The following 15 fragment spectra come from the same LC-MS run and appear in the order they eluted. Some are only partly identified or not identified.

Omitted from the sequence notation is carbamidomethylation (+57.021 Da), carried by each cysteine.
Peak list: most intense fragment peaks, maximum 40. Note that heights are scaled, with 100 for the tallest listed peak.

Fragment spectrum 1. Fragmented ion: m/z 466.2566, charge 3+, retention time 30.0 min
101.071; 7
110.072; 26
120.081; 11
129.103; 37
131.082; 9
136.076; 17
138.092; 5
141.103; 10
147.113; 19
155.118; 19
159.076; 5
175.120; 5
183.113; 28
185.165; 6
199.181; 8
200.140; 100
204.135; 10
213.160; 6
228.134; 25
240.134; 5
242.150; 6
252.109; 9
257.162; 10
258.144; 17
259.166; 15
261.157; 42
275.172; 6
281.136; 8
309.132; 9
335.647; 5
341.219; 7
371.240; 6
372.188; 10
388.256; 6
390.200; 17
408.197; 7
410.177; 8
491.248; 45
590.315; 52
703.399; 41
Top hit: TGGGHVSGATALLQK
Conf.: 0.90
Other contenders: none
Interpreted peaks: immonium Q (101.071), immonium H (110.072), y1-18 (129.103), a2 (131.082), y2^2 (138.092), y1 (147.113), b2 (159.076), y2-18 (257.162), y2-17 (258.144), y2 (275.172), y3 (388.256), b5 (410.177)
Further peaks fit a co-eluting peptide: NLIVTEGGK/2 at m/z 465.77, with y2 (204.135), b2 (228.134), y3 (261.157), b3 (341.219), y4 (390.200), y5 (491.248), y6 (590.315), y7 (703.399)

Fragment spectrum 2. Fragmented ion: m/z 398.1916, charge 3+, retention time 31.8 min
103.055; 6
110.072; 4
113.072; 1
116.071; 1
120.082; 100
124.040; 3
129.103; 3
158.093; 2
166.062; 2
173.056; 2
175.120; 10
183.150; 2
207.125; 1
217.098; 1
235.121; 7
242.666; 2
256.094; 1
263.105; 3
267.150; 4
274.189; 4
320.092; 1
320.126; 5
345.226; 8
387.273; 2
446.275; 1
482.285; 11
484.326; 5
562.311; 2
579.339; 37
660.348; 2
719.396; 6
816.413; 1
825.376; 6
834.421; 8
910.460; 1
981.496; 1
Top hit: FFDGM[+15.9949]PHAVR
Conf.: 0.98
Other contenders: none
Interpreted peaks: immonium H (110.072), immonium F (120.082), y1-17 (158.093), int DG (173.056), y1 (175.120), int PH-28 (207.125), int PH (235.121), int FD (263.105), a2 (267.150), y2 (274.189), int DGM[+15.9949] (320.092), int FDG (320.126), y3 (345.226), y4 (482.285), y5-17 (562.311), y5 (579.339), y7-64 (719.396), y8-64 (834.421), y9-64 (981.496)

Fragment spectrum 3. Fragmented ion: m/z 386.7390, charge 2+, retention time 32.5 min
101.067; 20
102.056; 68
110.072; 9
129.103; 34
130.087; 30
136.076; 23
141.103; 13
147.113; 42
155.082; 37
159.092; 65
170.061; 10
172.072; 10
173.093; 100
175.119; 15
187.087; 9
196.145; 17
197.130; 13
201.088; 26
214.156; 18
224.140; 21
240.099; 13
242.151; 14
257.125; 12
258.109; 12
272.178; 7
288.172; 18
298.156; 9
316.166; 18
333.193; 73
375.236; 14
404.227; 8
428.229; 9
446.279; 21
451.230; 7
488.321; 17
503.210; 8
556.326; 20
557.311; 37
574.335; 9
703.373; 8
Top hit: NGLITVR
Conf.: 0.90
Other contenders: none
Interpreted peaks: b2 (172.072), y1 (175.119), y3 (375.236), y4 (488.321)

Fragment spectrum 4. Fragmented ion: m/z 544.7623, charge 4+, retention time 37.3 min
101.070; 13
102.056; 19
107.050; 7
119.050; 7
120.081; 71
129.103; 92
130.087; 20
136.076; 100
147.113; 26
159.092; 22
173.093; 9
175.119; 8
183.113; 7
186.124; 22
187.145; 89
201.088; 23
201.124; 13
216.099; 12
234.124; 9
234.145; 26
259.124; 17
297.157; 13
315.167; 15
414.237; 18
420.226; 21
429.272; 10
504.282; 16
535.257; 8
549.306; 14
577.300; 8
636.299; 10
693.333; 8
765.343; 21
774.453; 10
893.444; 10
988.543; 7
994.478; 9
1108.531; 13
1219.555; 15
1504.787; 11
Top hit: GKEVYTNFENTKETDWSK
Conf.: 0.99
Other contenders: none
Interpreted peaks: immonium E (102.056), immonium F (120.081), y1-18 (129.103), y1-17 (130.087), immonium Y (136.076), y1 (147.113), immonium W (159.092), b2 (186.124), int TN (216.099), y2 (234.145), y4-18^2 (259.124), b3-18 (297.157), b3 (315.167), b4 (414.237), y3 (420.226), y4 (535.257), a5 (549.306), b5 (577.300), y5 (636.299), y6 (765.343), y7 (893.444), y8 (994.478), y9 (1108.531), y10-18 (1219.555)

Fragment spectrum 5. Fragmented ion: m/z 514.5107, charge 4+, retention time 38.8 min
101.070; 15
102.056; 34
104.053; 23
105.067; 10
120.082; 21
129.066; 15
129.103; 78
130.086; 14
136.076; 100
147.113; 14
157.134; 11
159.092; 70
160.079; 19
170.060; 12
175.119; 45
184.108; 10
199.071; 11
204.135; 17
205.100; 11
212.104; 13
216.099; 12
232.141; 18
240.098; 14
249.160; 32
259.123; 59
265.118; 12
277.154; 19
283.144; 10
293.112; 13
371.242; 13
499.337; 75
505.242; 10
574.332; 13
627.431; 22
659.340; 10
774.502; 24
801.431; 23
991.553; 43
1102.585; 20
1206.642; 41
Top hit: IYEQWESQGCFKPVKR
Conf.: 0.90
Other contenders: none
Interpreted peaks: immonium Q (101.070), immonium E (102.056), immonium F (120.082), immonium Y (136.076), immonium W (159.092), y1 (175.119), int SQ (216.099), a2 (249.160), int YE-28 (265.118), b2 (277.154), int YE (293.112), y4 (499.337), y5 (627.431), y11-18^2 (659.340), y6 (774.502), y8 (991.553), y9-17 (1102.585), y10 (1206.642)

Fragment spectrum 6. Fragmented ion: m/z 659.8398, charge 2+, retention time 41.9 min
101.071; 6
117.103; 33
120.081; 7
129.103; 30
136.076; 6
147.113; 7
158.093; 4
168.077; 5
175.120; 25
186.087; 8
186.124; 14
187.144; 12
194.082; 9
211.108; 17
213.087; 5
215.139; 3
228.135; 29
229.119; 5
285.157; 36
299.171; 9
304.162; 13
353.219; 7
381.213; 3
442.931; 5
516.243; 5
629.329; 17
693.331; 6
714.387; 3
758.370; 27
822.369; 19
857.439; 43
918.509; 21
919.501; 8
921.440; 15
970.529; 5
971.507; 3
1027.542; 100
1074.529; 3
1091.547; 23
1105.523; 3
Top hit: VQGLVEIM[+15.9949]EER
Conf.: 0.99
Other contenders: none
Interpreted peaks: immonium Q (101.071), y1-17 (158.093), y1 (175.120), b2-17 (211.108), b2 (228.135), b3 (285.157), int QGL (299.171), y2 (304.162), b4-17 (381.213), y4-64 (516.243), y5-64 (629.329), y5 (693.331), y6-64 (758.370), y6 (822.369), y7-64 (857.439), y7 (921.440), y8-64 (970.529), y9-64 (1027.542), y9 (1091.547)

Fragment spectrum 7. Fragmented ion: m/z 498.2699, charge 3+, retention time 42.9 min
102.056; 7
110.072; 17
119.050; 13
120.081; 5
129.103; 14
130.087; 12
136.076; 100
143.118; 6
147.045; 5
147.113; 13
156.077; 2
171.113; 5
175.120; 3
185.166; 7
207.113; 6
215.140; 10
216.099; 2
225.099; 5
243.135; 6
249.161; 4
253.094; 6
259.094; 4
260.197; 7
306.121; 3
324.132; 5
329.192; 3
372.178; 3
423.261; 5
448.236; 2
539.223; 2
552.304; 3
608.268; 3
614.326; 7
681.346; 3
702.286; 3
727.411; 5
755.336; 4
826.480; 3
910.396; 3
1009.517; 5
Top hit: VLEIYKDINEEK
Conf.: 0.60
Other contenders: none
Interpreted peaks: immonium E (102.056), y1-18 (129.103), y1-17 (130.087), immonium Y (136.076), y1 (147.113), a2 (185.166), int LE-28 (215.140), int LE (243.135), int EE (259.094), y5-18 (614.326)
Further peaks fit a co-eluting peptide: YADHSQLEEYLK/3 at m/z 499.24, with y2 (260.197), y3 (423.261), y4 (552.304), y5 (681.346), b6 (702.286), y8 (1009.517)

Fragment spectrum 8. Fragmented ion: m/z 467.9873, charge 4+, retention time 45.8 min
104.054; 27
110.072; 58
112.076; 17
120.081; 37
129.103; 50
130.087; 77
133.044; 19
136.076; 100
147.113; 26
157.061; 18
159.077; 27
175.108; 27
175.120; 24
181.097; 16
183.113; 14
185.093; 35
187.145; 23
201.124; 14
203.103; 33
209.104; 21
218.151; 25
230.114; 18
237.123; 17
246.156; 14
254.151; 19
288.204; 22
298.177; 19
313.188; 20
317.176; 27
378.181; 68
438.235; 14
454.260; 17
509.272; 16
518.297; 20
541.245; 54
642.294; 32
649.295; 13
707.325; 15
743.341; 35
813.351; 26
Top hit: KEDRENYTALMTELR
Conf.: 0.60
Other contenders: none
Interpreted peaks: immonium M (104.054), immonium Y (136.076), y1 (175.120), y2 (288.204), y4 (518.297)
Further peaks fit a co-eluting peptide: TTLSAAITTYCAK/3 at m/z 467.58, with y1 (147.113), b2 (203.103), y2 (218.151), y3 (378.181), y4 (541.245), y5 (642.294), y6 (743.341)

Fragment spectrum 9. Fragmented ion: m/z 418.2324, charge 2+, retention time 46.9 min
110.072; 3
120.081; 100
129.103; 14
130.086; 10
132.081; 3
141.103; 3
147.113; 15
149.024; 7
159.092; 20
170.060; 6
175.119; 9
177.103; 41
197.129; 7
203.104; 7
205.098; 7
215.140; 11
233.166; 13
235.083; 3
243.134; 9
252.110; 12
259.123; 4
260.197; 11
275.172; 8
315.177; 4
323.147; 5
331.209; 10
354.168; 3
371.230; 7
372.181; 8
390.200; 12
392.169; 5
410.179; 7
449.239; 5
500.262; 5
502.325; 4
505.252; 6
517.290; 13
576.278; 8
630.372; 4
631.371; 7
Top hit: GFEIEIK
Conf.: 0.95
Other contenders: none
Interpreted peaks: immonium F (120.081), y1-18 (129.103), y1-17 (130.086), y1 (147.113), a2 (177.103), b2 (205.098), int EI-28 (215.140), int EI (243.134), y2 (260.197), y3-18 (371.230), y4 (502.325), y5 (631.371)
Further peaks fit a co-eluting peptide: NHASIVLWGVR/3 at m/z 417.91, with y1 (175.119), b2 (252.110), b3 (323.147), y3 (331.209), b4 (410.179), y4 (517.290), y5 (630.372)

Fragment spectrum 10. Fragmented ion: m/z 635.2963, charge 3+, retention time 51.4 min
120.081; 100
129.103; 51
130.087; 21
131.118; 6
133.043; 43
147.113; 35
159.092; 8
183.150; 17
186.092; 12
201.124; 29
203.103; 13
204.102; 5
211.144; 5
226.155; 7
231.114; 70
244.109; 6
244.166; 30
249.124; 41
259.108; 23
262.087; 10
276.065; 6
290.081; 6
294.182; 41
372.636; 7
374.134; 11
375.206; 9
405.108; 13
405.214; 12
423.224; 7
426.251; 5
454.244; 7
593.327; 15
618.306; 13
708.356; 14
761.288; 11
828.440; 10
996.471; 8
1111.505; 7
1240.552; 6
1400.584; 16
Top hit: CDGKDNAVDTPIGWMPK
Conf.: 0.90
Other contenders: none
Interpreted peaks: y1-18 (129.103), y1-17 (130.087), a1 (133.043), y1 (147.113), immonium W (159.092), y2-18 (226.155), y2 (244.166), b2 (276.065), b7-17^2 (372.636), y3 (375.206), int PIGW (454.244), y5 (618.306), b7 (761.288), y7 (828.440)
Further peaks fit a co-eluting peptide: EFDLCEDCKDGIEFK/3 at m/z 635.61, with y2 (294.182), y3 (423.224), y5 (593.327), y6 (708.356), y9 (1111.505), y10 (1240.552), y11 (1400.584)

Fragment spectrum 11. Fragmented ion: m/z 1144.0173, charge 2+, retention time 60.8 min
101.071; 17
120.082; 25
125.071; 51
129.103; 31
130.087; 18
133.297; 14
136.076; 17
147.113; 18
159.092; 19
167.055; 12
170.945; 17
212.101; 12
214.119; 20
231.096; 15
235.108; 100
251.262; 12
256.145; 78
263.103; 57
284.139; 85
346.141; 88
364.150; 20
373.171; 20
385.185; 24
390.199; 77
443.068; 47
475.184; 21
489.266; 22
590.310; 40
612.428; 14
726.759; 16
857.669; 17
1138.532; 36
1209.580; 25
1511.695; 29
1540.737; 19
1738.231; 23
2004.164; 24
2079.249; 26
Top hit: DFTEPWTNSAGESFQTVNEK
Conf.: 0.90
Other contenders: none
Interpreted peaks: immonium Q (101.071), immonium F (120.082), y1-18 (129.103), y1-17 (130.087), y1 (147.113), immonium W (159.092), int VN (214.119), int TE (231.096), a2 (235.108), int PW-28 (256.145), b2 (263.103), int PW (284.139), b3-18 (346.141), b3 (364.150), y3-17 (373.171), int PWT (385.185), y3 (390.199), b4-18 (475.184), y4 (489.266), y5 (590.310), y10 (1138.532), y11 (1209.580), y14 (1511.695)

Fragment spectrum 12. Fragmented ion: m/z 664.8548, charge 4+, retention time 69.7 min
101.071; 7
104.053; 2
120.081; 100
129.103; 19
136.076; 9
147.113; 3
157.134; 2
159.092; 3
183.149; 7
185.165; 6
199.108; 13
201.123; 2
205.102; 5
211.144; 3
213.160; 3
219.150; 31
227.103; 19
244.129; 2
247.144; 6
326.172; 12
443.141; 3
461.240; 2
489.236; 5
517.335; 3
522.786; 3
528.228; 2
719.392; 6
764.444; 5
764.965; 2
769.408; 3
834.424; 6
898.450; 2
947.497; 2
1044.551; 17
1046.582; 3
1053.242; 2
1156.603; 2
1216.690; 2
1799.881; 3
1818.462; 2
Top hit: FVPEVYIKDVFFQPLDSDKLEK
Conf.: 0.90
Other contenders: none
Interpreted peaks: immonium Q (101.071), immonium F (120.081), y1-18 (129.103), immonium Y (136.076), y1 (147.113), int PL-28 (183.149), int PE-28 (199.108), int PL (211.144), a2 (219.150), int PE (227.103), int KD (244.129), b2 (247.144), int VPE (326.172), int PEVY (489.236), y4 (517.335), y9^2 (522.786), int PLDSD (528.228), y6 (719.392), y7 (834.424), y8 (947.497), y9 (1044.551)

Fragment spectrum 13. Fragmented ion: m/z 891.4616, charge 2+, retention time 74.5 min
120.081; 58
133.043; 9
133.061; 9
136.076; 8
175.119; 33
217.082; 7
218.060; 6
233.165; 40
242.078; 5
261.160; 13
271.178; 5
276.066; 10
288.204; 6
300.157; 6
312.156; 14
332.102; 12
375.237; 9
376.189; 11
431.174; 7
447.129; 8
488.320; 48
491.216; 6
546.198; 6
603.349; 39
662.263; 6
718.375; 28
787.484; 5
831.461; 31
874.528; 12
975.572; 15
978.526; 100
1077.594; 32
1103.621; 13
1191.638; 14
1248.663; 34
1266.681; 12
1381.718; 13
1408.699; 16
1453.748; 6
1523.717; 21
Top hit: DTIADYQTSALLMAIR
Conf.: 0.99
Other contenders: none
Interpreted peaks: immonium Y (136.076), y1 (175.119), b2 (217.082), y2-17 (271.178), y2 (288.204), int IAD (300.157), b3-18 (312.156), y13-17^2 (718.375), y7 (787.484), y8 (874.528), y9 (975.572), y10 (1103.621), y11-18 (1248.663), y11 (1266.681), y12 (1381.718)
Further peaks fit a co-eluting peptide: LFDCGNVFIDDLSLR/2 at m/z 892.44, with b2 (261.160), y3 (375.237), b3 (376.189), y4 (488.320), y5 (603.349), y7 (831.461), y8 (978.526), y9 (1077.594), y10 (1191.638), y12 (1408.699), y13 (1523.717)

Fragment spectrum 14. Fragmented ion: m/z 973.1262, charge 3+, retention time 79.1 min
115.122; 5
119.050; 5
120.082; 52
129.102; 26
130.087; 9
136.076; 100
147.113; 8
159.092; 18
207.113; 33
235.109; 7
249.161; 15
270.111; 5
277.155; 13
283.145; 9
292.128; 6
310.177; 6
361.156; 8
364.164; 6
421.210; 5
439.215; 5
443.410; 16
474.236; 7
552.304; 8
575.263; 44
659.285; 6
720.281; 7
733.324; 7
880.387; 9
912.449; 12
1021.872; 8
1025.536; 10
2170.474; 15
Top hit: SFGPDTDKNYGYDGVLYLSCLLEYK
Conf.: 0.90
Other contenders: none
Interpreted peaks: immonium F (120.082), y1-18 (129.102), y1-17 (130.087), immonium Y (136.076), y1 (147.113), a2 (207.113), b2 (235.109), int LY-28 (249.161), int GPD (270.111), int LY (277.155), b3 (292.128), y2 (310.177), int LSC (361.156), y3-18 (421.210), y3 (439.215), int LSCL (474.236), y4 (552.304), b7 (720.281), y7 (912.449), y8 (1025.536)

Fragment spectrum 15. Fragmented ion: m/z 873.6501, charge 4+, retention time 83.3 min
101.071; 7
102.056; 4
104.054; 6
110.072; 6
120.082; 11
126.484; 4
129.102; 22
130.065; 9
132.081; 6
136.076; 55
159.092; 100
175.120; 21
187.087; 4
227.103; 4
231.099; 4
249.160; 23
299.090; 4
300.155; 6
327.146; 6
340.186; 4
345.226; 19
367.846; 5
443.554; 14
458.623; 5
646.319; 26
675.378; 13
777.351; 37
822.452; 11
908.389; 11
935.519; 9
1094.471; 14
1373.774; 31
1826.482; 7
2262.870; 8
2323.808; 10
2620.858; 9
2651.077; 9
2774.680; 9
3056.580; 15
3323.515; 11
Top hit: GTWAQDGGTLMNQCTHGIDLLQWMMGEDAVR
Conf.: 0.60
Other contenders: none
Interpreted peaks: immonium Q (101.071), immonium E (102.056), immonium M (104.054), immonium H (110.072), immonium W (159.092), y1 (175.120), b3-18 (327.146), y3 (345.226), y6 (646.319), y7 (777.351), y8 (908.389), y9 (1094.471)

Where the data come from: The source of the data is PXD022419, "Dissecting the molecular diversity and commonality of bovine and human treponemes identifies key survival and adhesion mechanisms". Experimental condition: material: cell pellet. The enzyme used for digestion was trypsin. Instrument = Q Exactive.